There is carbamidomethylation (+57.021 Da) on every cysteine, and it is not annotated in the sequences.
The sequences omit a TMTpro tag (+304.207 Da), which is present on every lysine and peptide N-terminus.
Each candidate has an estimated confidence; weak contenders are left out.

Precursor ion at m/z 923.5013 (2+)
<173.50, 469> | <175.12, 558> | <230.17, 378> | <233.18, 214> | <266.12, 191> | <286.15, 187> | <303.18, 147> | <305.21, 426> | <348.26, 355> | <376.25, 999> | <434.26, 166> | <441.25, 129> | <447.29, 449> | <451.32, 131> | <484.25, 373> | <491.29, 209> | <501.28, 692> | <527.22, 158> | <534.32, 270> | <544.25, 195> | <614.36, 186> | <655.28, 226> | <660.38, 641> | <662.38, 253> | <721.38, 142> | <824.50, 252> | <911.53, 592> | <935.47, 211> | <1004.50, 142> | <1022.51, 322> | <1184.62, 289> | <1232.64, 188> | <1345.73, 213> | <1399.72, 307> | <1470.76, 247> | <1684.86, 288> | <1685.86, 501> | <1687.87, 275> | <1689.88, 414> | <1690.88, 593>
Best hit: AASQGSESPLLPTQR, secure
Mods: only the fixed ones; Calculated monoisotopic mass: 1844.9917 Da; Error: -2.0 ppm; Explained intensity: 59%; Bonds covered: 10 of 14; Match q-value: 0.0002; From protein: SH3 and PX domains 2A (Sh3pxd2a, A0ABK0LP68); Protein positions: 1027-1041; Measured neutral mass: 1844.988 Da; Stretches of unproven order: G5-E7, P9-L10, P12-T13
Fragment ions:
175.12  y1
286.15  y2-NH3
303.18  y2
305.21  whole tag
348.26  a1
376.25  b1
447.29  b2
484.25  y4-NH3
501.28  y4
534.32  b3
614.36  y5
662.38  b4
824.50  y7
911.53  y8
935.47  b7
1004.50  b8-H2O
1022.51  b8
1184.62  y11
1232.64  b10
1345.73  b11
1399.72  y13
1470.76  y14

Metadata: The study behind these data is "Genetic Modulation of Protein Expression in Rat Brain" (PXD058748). The sample originates from Rattus norvegicus. Proteolysis was carried out with trypsin. Spectra were recorded on Orbitrap Fusion using HCD fragmentation.